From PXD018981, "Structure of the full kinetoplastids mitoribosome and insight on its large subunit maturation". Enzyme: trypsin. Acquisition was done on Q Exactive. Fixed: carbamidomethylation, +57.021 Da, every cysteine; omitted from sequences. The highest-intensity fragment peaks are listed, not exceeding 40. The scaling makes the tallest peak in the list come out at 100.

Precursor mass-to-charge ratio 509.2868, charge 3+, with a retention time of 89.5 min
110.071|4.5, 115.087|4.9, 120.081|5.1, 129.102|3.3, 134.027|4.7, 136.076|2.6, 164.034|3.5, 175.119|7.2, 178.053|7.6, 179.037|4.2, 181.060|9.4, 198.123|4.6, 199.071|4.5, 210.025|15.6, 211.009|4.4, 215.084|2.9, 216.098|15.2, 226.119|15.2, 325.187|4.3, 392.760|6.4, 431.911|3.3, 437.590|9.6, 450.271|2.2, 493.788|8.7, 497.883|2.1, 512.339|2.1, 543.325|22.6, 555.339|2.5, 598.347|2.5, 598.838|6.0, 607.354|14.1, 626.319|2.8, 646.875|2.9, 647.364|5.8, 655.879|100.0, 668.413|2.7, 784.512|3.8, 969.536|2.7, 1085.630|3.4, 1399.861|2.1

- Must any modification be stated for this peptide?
  Nope.

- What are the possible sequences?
  SQPQVSDVLAVARR
P(correct): 0.99
Other contenders: nothing close

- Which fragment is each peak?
  655.879 y12^2+
543.325 y10^2+
226.119 internal-QP
216.098 b2
607.354 y11^2+
437.590 y12^3+
493.788 y9^2+
175.119 y1
392.760 y7^2+
598.838 y11-17^2+
647.364 y12-17^2+
198.123 internal-QP-28
199.071 b2-17
325.187 internal-PQV
784.512 y7
1085.630 y10
646.875 y12-18^2+
668.413 y6-17
969.536 y9-17
598.347 y11-18^2+
555.339 y5-17
450.271 y8^2+